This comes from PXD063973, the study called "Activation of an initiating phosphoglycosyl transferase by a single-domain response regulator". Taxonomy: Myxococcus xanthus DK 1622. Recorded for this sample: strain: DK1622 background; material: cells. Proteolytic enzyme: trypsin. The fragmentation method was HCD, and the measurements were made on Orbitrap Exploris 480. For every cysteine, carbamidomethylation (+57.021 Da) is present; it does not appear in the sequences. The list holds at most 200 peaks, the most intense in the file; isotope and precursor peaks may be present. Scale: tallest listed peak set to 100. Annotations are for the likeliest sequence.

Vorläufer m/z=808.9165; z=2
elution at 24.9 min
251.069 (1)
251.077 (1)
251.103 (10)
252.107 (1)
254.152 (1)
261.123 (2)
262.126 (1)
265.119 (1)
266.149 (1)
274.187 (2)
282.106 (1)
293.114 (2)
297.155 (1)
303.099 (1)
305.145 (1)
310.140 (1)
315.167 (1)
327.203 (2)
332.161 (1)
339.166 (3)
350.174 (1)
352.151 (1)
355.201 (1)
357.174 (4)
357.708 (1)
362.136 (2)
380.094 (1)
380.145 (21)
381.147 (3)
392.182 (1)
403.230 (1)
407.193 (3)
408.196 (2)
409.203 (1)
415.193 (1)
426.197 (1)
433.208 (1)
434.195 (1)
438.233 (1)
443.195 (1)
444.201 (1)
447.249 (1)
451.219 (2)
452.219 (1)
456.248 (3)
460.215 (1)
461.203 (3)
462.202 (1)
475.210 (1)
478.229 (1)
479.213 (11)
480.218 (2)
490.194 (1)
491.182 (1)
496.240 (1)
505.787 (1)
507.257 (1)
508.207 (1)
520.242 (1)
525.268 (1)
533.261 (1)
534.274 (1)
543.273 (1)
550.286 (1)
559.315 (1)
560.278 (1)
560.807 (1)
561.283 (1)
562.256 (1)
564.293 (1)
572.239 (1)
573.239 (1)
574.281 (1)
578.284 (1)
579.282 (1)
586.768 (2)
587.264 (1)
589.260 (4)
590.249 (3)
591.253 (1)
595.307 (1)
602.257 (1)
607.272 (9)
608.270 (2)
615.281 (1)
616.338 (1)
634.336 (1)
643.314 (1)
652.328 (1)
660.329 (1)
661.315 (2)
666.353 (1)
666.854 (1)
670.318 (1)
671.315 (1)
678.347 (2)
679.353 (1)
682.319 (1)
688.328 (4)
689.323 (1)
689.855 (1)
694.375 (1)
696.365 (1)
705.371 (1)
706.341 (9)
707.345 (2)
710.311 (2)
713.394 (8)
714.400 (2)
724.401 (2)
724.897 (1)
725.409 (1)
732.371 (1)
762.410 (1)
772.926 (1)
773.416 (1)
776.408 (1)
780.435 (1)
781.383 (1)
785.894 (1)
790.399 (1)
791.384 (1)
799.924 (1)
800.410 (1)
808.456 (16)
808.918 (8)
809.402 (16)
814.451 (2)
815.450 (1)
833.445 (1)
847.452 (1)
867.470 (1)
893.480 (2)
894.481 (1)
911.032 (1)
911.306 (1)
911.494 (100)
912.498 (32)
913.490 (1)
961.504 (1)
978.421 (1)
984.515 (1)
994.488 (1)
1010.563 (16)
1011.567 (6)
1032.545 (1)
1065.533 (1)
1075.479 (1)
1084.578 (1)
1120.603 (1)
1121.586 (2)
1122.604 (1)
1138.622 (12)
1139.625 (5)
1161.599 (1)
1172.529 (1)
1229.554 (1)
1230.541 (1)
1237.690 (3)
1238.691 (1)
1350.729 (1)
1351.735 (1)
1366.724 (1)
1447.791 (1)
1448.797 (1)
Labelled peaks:
  274.187 y2 +VR
  403.230 y3 +E
  559.315 y5 +GV
  616.338 y6 +G
  713.394 y7 +P
  911.494 y9 +PT
  456.248 y9^2
  1010.563 y10 +V
  505.787 y10^2
  1138.622 y11 +Q
  1237.690 y12 +V
  1366.724 y13 +E
  251.103 b2 +SY
  380.145 b3 +E
  479.213 b4 +V
  607.272 b5 +Q
  706.341 b6 +V
  696.365 y7-NH3
  893.480 y9-H2O
  447.249 y9-H2O^2
  1120.603 y11-H2O
  1121.586 y11-NH3
  560.807 y11-H2O^2
  362.136 b3-H2O
  461.203 b4-H2O
  589.260 b5-H2O
  590.249 b5-NH3
  688.328 b6-H2O
  352.151 a3
  451.219 a4
  678.347 a6
  800.410 precursor-NH3^2
  808.918 precursor^2
  265.119 int YE-CO
  293.114 int YE
  327.203 int VQV
  339.166 int EVQ-H2O
  357.174 int EVQ
  392.182 int YEV
  520.242 int YEVQ
  252.107 b2+i
  381.147 b3+i
  452.219 a4+i
  462.202 b4-H2O+i
  480.218 b4+i
  591.253 b5-NH3+i
  608.270 b5+i
  679.353 a6+i
  707.345 b6+i
  714.400 y7+i
  894.481 y9-H2O+i
  912.498 y9+i
  1011.567 y10+i
  1139.625 y11+i
  1238.691 y12+i
Possible identities:
  SYEVQVPTPGGVEVR: 99%
Modified residues: none
Elemental formula: C71H113N19O24
Error: -1.3 ppm
Explained intensity: 74%
Cleavages seen: 10 of 14